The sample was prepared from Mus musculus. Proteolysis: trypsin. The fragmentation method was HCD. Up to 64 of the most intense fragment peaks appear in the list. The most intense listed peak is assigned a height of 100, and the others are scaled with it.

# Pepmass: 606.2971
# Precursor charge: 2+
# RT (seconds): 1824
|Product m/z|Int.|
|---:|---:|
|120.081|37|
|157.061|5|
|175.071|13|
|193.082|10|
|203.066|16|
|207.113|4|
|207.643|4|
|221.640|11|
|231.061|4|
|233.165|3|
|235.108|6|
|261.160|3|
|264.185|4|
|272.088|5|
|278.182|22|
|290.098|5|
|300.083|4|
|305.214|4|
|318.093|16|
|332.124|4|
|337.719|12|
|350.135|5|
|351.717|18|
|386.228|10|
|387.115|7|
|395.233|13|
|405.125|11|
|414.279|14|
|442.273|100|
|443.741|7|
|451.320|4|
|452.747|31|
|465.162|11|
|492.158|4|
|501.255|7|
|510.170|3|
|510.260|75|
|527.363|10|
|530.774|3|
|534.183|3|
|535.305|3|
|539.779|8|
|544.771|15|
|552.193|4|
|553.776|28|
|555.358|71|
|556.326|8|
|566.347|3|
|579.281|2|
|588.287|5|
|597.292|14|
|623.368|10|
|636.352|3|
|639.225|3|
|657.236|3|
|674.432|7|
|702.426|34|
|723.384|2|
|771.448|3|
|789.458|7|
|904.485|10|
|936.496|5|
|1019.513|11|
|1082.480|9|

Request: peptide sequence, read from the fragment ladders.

Since the precursor at m/z 606.2971 has charge 2+, its neutral mass is 1210.580 Da.

y ladder from the C-terminus, baseline water + proton = 19.018:
y2 193.082: +174.064 = maybe S + S
y 510.170: +317.088 = a gap (residues unknown)
y 657.236: +147.066 = F
Remaining mass between the last y ion and MH+: 554.35 = maybe H + L/I, after taking off the terminal +304.21; order not shown

Take a proton (1.007) as the start and read the b series from the N-terminus:
b1 442.273: +441.266 = H with the terminal +304.21
b2 555.358: +113.085 = L/I
b3 702.426: +147.068 = F
b4 789.458: +87.032 = S
b5 904.485: +115.027 = D
b6 1019.513: +115.028 = D
The last b ion falls 174.06 short of MH+ minus water, which corresponds to maybe S + S

Together the steps give (tmtpro)-HLFSDD<174.064>, with each open stretch written as its mass. I and L are not distinguished.

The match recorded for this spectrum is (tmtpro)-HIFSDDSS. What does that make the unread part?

SS accounts for the 174.064 gap (calc. 174.064).
Whole peptide: calculated 1210.579 Da, measured 1210.580.

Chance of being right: 99%
Fragment assignments: 193.08 y(2) +SS, 510.17 y(5) +SDD, 657.24 y(6) +F, 442.27 b(1) +(tmtpro)-H, 555.36 b(2) +I, 702.43 b(3) +F, 789.46 b(4) +S, 395.23 b(4)^2+, 904.49 b(5) +D, 452.75 b(5)^2+, 1019.51 b(6) +D, 510.26 b(6)^2+, 553.78 b(7)^2+ +S, 175.07 y(2)-H2O, 290.10 y(3)-H2O, 405.13 y(4)-H2O, 492.16 y(5)-H2O, 639.23 y(6)-H2O, 771.45 b(4)-H2O, 386.23 b(4)-H2O^2+, 443.74 b(5)-H2O^2+, 501.26 b(6)-H2O^2+, 544.77 b(7)-H2O^2+, 414.28 a(1), 527.36 a(2), 674.43 a(3), 597.29 precursor-H2O^2+, 203.07 internal SD, 207.11 internal FS-CO, 231.06 internal DD, 233.17 internal IF-CO, 235.11 internal FS, 261.16 internal IF, 300.08 internal SDD-H2O, 318.09 internal SDD, 332.12 internal FSD-H2O, 350.14 internal FSD, 465.16 internal FSDD, 120.08 immonium F, 305.21 intact tag